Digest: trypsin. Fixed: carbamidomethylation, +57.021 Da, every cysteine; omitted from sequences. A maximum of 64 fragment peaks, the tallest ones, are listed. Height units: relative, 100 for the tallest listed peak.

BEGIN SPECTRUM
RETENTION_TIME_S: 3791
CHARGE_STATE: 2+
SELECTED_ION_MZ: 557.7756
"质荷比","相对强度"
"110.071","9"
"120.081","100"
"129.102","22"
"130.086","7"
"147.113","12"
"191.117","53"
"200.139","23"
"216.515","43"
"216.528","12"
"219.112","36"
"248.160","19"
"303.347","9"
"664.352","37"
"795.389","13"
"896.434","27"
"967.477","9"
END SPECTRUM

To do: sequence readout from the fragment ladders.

At charge 2+, a precursor m/z of 557.7756 gives a neutral mass of 1113.537 Da.

y series, C-terminal residue first, counted from water plus a proton (19.018):
y1 147.113: +128.095 = K
y2 248.160: +101.047 = T
y(n) 664.352: +416.192 = an open gap
y(n) 795.389: +131.037 = M
y(n) 896.434: +101.045 = T
y(n) 967.477: +71.043 = A
Step from the last y ion to MH+: 147.07 = F

What the steps support is FATM[gap 416.192]TK; they leave the rest open.

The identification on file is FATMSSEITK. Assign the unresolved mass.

- SSEI: calculated 416.191, observed 416.192
Peptide mass: 1113.538 Da (calculated).

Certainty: confident
Assigned peaks: 120.081 = Imm-F; 191.117 = a2; 664.352 = y6; 219.112 = b2; 896.434 = y8; 129.102 = y1-H2O; 248.160 = y2; 795.389 = y7; 147.113 = y1; 967.477 = y9; 130.086 = y1-NH3